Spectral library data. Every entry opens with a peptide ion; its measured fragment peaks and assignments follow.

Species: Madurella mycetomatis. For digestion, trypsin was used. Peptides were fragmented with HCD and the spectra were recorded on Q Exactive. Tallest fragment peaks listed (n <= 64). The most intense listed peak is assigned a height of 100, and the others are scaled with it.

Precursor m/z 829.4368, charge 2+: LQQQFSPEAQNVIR
146.092 <11%> / 169.097 <5%> /
171.076 <7%> / 175.119 <33%> = y(1) /
199.107 <6%> = internal-PE-28 / 207.112 <13%> = internal-FS-28 /
208.097 <5%> / 211.119 <6%> /
212.101 <7%> / 213.087 <5%> /
225.123 <9%> = b(2)-17 / 227.102 <6%> = internal-PE /
235.108 <6%> = internal-FS / 239.115 <23%> /
240.098 <37%> / 242.150 <36%> = b(2) /
257.123 <23%> = internal-QQ / 258.108 <6%> /
263.106 <8%> / 281.314 <5%> /
283.138 <6%> / 288.203 <8%> = y(2) /
312.179 <7%> / 314.145 <7%> = internal-AQN /
317.195 <6%> / 351.129 <6%> /
353.181 <7%> = b(3)-17 / 359.168 <6%> /
368.155 <14%> / 370.206 <11%> = b(3) /
387.612 <5%> / 425.260 <6%> /
438.960 <5%> / 501.314 <11%> = y(4) /
528.172 <8%> / 560.277 <6%> /
581.290 <7%> / 622.282 <6%> /
629.367 <10%> = y(5) / 639.313 <10%> = internal-PEAQNV /
699.854 <9%> = y(12)-18^2+ / 700.410 <34%> = y(6) /
730.676 <7%> / 763.456 <19%> /
797.071 <6%> / 850.488 <8%> /
876.460 <9%> / 877.463 <10%> /
895.322 <7%> / 926.504 <100%> = y(8) /
990.503 <7%> / 1013.536 <78%> = y(9) /
1107.593 <11%> / 1160.603 <65%> = y(10) /
1195.588 <8%> / 1271.638 <13%> = y(11)-17 /
1281.187 <7%> / 1288.670 <29%> = y(11) /
1319.657 <26%> / 1353.641 <7%> = b(12)-17 /
1399.719 <12%> / 1400.700 <7%> /
1416.716 <21%> = y(12) / 1417.725 <26%> = y(12) iso1
Conf.: confident, 99%

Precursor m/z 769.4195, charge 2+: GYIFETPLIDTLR
143.082 <7%> / 147.113 <9%> /
155.082 <13%> / 157.134 <11%> /
173.092 <28%> / 175.119 <30%> = y(1) /
183.114 <8%> / 185.129 <12%> /
187.072 <10%> / 187.144 <7%> = internal-TL-28 /
193.097 <58%> = a(2) / 199.179 <7%> /
201.087 <48%> / 201.124 <14%> = internal-ID-28 /
211.144 <11%> = internal-PL / 213.086 <11%> /
213.161 <9%> / 215.139 <9%> = internal-TL /
218.149 <9%> / 219.080 <7%> /
221.092 <35%> = b(2) / 225.124 <8%> /
229.119 <16%> = internal-ID / 229.154 <7%> /
233.165 <13%> = internal-IF-28 / 241.082 <7%> /
249.123 <14%> = internal-FE-28 / 259.093 <18%> /
261.093 <7%> / 261.162 <11%> = internal-IF /
277.118 <15%> = internal-FE / 286.953 <7%> /
287.627 <7%> / 300.156 <27%> /
314.173 <11%> / 315.208 <10%> /
331.234 <9%> / 334.138 <7%> /
334.177 <13%> = b(3) / 369.176 <8%> /
378.167 <11%> = internal-FET / 384.565 <8%> /
389.251 <41%> = y(3) / 461.277 <9%> /
504.275 <13%> = y(4) / 521.294 <13%> /
617.366 <8%> = y(5) / 807.394 <12%> /
808.391 <16%> = b(7) / 827.500 <100%> = y(7) /
884.522 <26%> / 899.456 <9%> /
910.555 <11%> / 921.478 <12%> = b(8) /
922.477 <17%> / 923.476 <20%> /
928.547 <54%> = y(8) / 1026.668 <10%> /
1036.576 <12%> / 1039.577 <11%> = y(9)-18 /
1057.588 <42%> = y(9) / 1062.148 <12%> /
1160.603 <11%> / 1204.650 <54%> = y(10)
Conf.: confident, 99%

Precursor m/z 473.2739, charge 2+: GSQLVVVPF
157.727 <7%> / 173.336 <5%> /
185.165 <8%> = internal-LV-28 / 199.145 <7%> = internal-VV /
213.160 <14%> = internal-LV / 255.109 <8%> = b(3)-18 /
263.138 <100%> = y(2) / 273.119 <21%> = b(3) /
312.227 <7%> = internal-LVV / 345.724 <7%> /
383.302 <8%> / 386.204 <18%> = b(4) /
420.513 <8%> / 440.248 <14%> /
485.268 <12%> = b(5)
Conf.: confident, 99%

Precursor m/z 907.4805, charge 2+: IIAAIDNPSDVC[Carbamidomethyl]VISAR
144.622 <11%> / 147.076 <17%> /
175.119 <20%> = y(1) / 187.072 <12%> /
199.181 <45%> = a(2) / 199.676 <12%> /
213.087 <20%> / 227.175 <45%> = b(2) /
229.184 <13%> / 231.097 <16%> /
240.098 <19%> / 241.082 <23%> /
256.166 <21%> = internal-IAA / 257.124 <31%> /
258.108 <25%> / 274.124 <16%> /
298.212 <49%> = b(3) / 317.159 <16%> /
333.189 <24%> = y(3) / 369.249 <21%> = b(4) /
371.191 <17%> = internal-AAID / 371.955 <16%> /
612.417 <17%> / 659.910 <20%> /
804.441 <52%> = y(7) / 994.489 <24%> /
1006.508 <28%> = y(9) / 1103.547 <100%> = y(10) /
1217.590 <46%> = y(11) / 1332.617 <71%> = y(12)
Conf.: confident, 99%

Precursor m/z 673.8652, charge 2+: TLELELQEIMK
142.879 <6%> / 147.076 <6%> /
147.113 <9%> = y(1) / 150.058 <7%> /
159.091 <13%> / 169.134 <42%> /
173.128 <15%> / 175.119 <13%> /
183.148 <10%> / 187.108 <7%> /
187.144 <100%> = a(2) / 195.380 <6%> /
197.129 <18%> = b(2)-18 / 199.181 <8%> /
200.138 <6%> / 201.124 <20%> /
202.086 <6%> / 215.140 <48%> = b(2) /
217.134 <23%> / 225.123 <13%> /
227.175 <8%> / 228.135 <23%> /
242.150 <14%> / 243.134 <28%> /
244.164 <16%> / 245.128 <23%> /
249.123 <11%> / 258.109 <19%> /
274.187 <23%> / 277.119 <9%> /
278.154 <10%> = y(2) / 284.651 <7%> /
300.158 <8%> / 309.977 <7%> /
326.172 <10%> = b(3)-18 / 327.205 <8%> /
344.180 <12%> = b(3) / 353.182 <13%> = internal-ELQ-18 /
371.194 <17%> = internal-ELQ / 380.203 <9%> /
433.661 <10%> / 442.277 <11%> /
520.279 <12%> = y(4) / 558.910 <9%> /
599.351 <17%> / 711.319 <12%> /
761.416 <13%> = y(6) / 762.418 <14%> /
873.455 <10%> = y(7)-17 / 890.462 <12%> = y(7) /
891.477 <14%> / 909.474 <11%> /
964.512 <18%> / 1003.562 <12%> = y(8)
Conf.: confident, 99%